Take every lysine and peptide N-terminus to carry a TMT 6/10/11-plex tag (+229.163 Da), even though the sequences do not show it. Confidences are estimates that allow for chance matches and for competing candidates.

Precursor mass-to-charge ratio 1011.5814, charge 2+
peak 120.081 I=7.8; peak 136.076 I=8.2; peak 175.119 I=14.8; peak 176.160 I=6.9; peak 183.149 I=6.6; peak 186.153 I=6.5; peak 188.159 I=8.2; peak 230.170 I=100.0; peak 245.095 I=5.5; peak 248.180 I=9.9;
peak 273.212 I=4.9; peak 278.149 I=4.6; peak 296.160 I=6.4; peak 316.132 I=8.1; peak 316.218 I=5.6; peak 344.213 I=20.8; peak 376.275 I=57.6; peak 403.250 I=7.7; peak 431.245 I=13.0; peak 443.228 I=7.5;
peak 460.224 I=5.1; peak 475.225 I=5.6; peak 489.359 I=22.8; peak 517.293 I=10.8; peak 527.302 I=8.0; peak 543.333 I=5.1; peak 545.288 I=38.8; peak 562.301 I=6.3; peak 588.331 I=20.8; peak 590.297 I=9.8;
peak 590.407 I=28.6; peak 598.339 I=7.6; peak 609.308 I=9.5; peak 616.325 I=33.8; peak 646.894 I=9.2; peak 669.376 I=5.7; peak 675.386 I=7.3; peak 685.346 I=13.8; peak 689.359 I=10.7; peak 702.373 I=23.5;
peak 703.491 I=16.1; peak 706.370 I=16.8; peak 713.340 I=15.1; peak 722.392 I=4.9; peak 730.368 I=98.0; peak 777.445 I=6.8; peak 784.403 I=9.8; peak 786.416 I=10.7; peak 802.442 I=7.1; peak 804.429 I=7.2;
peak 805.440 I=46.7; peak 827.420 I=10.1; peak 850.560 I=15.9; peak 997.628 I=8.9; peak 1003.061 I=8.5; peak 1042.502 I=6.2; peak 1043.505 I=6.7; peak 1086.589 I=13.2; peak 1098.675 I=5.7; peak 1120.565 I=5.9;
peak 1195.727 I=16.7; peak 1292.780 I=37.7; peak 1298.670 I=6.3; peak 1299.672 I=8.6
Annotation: 376.275 is y1 +K; 489.359 is y2 +L; 590.407 is y3 +T; 703.491 is y4 +L; 850.560 is y5 +F; 997.628 is y6 +F; 1098.675 is y7 +T; 1195.727 is y8 +P; 1292.780 is y9 +P; 646.894 is y9^2+; 344.213 is b1 +N; 431.245 is b2 +S; 545.288 is b3 +N; 616.325 is b4 +A; 730.368 is b5 +N; 827.420 is b6 +P; 713.340 is b5-NH3; 316.218 is a1; 403.250 is a2; 517.293 is a3; 588.331 is a4; 702.373 is a5; 1003.061 is prec-NH3^2+; 278.149 is int(PPT-H2O); 296.160 is int(PPT); 443.228 is int(PPTF); 590.297 is int(PPTFF); 120.081 is immonium F; 230.170 is intact tag
First choice: NSNANPPTFFLTLK 0.90
Modifications: only the fixed ones; Elemental formula: C88[13C]8H150N20[15N]2O25; Calculated monoisotopic mass: 2021.1352 Da; Order not fixed by the main ion series: none

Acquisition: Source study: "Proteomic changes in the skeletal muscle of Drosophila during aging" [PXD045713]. The sample material stems from Drosophila melanogaster. Experimental condition: run type: fraction series; strain: w1118; material: thorax (skeletal muscle), male; mixed conditions: age 1 week and 8 weeks; fraction: 11. Digestion enzyme: trypsin. The instrument in this experiment was Orbitrap Fusion; ions were fragmented by HCD.